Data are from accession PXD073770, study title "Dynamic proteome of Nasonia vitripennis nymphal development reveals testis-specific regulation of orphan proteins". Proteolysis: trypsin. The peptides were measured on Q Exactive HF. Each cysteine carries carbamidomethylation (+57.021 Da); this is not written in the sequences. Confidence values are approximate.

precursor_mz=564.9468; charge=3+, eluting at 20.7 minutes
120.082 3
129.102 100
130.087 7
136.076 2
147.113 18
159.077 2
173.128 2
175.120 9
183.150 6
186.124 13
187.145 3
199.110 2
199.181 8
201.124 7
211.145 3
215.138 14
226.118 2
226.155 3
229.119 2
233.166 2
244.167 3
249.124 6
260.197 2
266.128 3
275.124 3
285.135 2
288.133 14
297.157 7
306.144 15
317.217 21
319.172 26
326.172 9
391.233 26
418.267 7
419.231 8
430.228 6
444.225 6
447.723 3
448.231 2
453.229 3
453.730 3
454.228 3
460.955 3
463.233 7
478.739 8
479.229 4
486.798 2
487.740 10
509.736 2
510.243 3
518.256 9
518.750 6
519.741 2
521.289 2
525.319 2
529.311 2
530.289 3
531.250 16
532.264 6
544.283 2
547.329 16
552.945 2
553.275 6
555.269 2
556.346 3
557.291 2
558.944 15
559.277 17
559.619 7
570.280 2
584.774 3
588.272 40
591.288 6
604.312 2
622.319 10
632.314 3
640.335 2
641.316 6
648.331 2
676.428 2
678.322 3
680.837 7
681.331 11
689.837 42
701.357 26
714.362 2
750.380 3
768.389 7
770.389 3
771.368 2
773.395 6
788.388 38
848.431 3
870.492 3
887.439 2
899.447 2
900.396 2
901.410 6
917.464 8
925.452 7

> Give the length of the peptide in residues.
Residue count: 16.

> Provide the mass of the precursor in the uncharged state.
1691.819 Da [(m/z − 1.00728) × 3].

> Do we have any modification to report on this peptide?
No.

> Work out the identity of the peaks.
[(175.120, "y1"), (319.172, "y3"), (531.250, "y5"), (266.128, "y5++"), (588.272, "y6"), (701.357, "y7"), (788.388, "y8"), (925.452, "y9"), (463.233, "y9++"), (584.774, "y11++"), (641.316, "y12++"), (689.837, "y13++"), (640.335, "b6"), (768.389, "b7"), (453.229, "b8++"), (553.275, "b10++"), (770.389, "y8-H2O"), (771.368, "y8-NH3"), (454.228, "y9-H2O++"), (518.256, "y10-H2O++"), (518.750, "y10-NH3++"), (632.314, "y12-H2O++"), (680.837, "y13-H2O++"), (681.331, "y13-NH3++"), (773.395, "y15-H2O++"), (297.157, "b3-H2O"), (622.319, "b6-H2O"), (750.380, "b7-H2O"), (887.439, "b8-H2O"), (444.225, "b8-H2O++"), (487.740, "b9-H2O++"), (544.283, "b10-H2O++"), (159.077, "a2"), (558.944, "prec-H2O+++"), (559.277, "prec-NH3+++"), (173.128, "internal SL-CO"), (183.150, "internal PL-CO"), (186.124, "internal GK"), (201.124, "internal SL"), (211.145, "internal PL"), (226.155, "internal KP"), (229.119, "internal LD"), (326.172, "internal PLD"), (591.288, "internal PLDQH"), (678.322, "internal PLDQHS"), (453.730, "b8++ iso1")]

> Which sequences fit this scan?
{"EGKPLDQHSLGPDGSR": 0.99}